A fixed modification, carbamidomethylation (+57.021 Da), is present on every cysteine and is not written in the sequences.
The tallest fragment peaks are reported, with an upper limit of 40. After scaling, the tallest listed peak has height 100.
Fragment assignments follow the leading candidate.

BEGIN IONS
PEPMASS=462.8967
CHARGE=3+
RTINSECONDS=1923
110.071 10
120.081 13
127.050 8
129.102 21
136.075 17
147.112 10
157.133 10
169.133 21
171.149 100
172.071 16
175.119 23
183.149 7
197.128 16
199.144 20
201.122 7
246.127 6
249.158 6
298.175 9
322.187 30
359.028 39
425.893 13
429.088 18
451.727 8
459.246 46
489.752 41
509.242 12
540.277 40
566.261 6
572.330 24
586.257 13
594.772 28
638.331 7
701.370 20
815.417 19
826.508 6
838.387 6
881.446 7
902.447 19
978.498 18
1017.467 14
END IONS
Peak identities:
y1	175.119
y2	322.187
y3	459.246
y4	572.330
y5	701.370
y6	815.417
y7	902.447
y7^2	451.727
y8	1017.467
y8^2	509.242
y9^2	566.261
y10^2	594.772
b2	199.144
y10-NH3^2	586.257
a2	171.149
internal GN	172.071
imm H	110.071
imm F	120.081
Potential peptides:
#1 VVGNDSNEIHFR [0.99]
Modifications: none | Chemical formula: C59H91N19O20 | Precursor error: -0.4 ppm | Bond coverage: 10 of 11 | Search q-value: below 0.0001 | Taxon: Nasonia vitripennis | Neutral mass: 1385.668 Da

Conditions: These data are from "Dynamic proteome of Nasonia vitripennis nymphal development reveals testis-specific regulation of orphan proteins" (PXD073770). Sample: Nasonia vitripennis. The digest was prepared with trypsin. The instrument used was Q Exactive HF.